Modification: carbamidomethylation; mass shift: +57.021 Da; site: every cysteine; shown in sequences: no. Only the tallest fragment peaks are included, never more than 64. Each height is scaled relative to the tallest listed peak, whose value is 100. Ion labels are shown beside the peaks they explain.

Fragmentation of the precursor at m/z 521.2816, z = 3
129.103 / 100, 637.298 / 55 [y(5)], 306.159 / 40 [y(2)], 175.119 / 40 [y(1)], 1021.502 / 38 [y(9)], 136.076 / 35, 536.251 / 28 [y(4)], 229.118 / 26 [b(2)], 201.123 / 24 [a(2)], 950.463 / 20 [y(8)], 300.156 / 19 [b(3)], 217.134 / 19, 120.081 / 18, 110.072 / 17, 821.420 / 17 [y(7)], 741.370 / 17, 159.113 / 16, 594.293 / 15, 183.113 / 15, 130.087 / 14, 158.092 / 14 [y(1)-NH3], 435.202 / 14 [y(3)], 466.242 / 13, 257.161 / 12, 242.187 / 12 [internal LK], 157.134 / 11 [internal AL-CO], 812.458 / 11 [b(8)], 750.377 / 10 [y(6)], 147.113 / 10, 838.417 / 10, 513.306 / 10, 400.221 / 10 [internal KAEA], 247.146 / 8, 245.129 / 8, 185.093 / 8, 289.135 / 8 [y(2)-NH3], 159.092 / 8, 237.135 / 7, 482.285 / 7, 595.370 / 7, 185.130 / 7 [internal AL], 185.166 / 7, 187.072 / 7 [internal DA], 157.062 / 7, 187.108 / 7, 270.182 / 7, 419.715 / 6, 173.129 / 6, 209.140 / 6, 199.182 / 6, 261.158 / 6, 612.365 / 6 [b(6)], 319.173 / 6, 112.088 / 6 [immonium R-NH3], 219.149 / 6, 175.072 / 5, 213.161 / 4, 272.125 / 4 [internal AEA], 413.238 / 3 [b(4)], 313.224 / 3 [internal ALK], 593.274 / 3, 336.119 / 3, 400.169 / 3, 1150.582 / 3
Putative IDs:
- IDALKAEAITTEMR	almost certain
PTMs: none; Elemental formula: C66H116N18O23S; Monoisotopic mass: 1560.8181 Da; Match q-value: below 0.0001; Protein match: Acetyl-CoA carboxylase (NCU08535, Q7SBL5); Location: 2222-2235; Taxon: Neurospora crassa; Order taken from the database: I1-D2

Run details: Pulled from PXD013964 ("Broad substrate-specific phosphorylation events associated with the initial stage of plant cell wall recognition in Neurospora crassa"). Sample organism: Neurospora crassa. Conditions of this sample: strain: FGSC 2489; genotype: wild type; medium: Vogel's salts, pre-grown on 2% sucrose; treatment: D-galacturonic acid + L-rhamnose; dose: 1 mM each; time: 2 minute. The protein sample was treated with trypsin for digestion. The peptides were measured on Q Exactive.